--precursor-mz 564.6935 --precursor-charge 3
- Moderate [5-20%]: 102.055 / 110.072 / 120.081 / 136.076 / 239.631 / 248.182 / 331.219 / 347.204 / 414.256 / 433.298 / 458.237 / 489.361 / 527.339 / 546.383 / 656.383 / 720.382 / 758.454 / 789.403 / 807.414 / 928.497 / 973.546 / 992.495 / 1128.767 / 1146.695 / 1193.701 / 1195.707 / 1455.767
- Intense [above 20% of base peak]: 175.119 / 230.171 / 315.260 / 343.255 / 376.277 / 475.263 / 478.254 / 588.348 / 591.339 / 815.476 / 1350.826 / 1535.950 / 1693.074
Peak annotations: 376.277 y1; 433.298 y2; 546.383 y3; 343.255 b1; 1146.695 b6; 315.260 a1; 136.076 imm(Y); 230.171 whole tag
Hits:
- [TMT6plex]-LPAYK[TMT6plex]DLGK[TMT6plex] - fairly confident
Chemical formula: C71[13C]12H137N14[15N]3O19; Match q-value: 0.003; From protein: Large ribosomal subunit protein uL3m (MRPL3, P09001); Location: 304-312; Taxon: Homo sapiens; Neutral mass: 1691.059 Da

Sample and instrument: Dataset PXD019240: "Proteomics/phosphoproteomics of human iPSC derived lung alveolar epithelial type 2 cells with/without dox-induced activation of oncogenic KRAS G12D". Taxonomy: Homo sapiens. Experimental condition: strain: iPSC line with NKX2-1 GFP and SFTPC tdTomato reporters; material: iPSC-derived alveolar epithelial type 2 cells; genotype: doxycycline-inducible KRAS G12D in AAVS1; extract: whole proteome; tmt mix: doxycycline vs vehicle. Digestion enzyme: trypsin. The mass spectrometer was Q Exactive HF-X. Processing: isotope clusters collapsed and converted to charge 1; other peaks left as measured.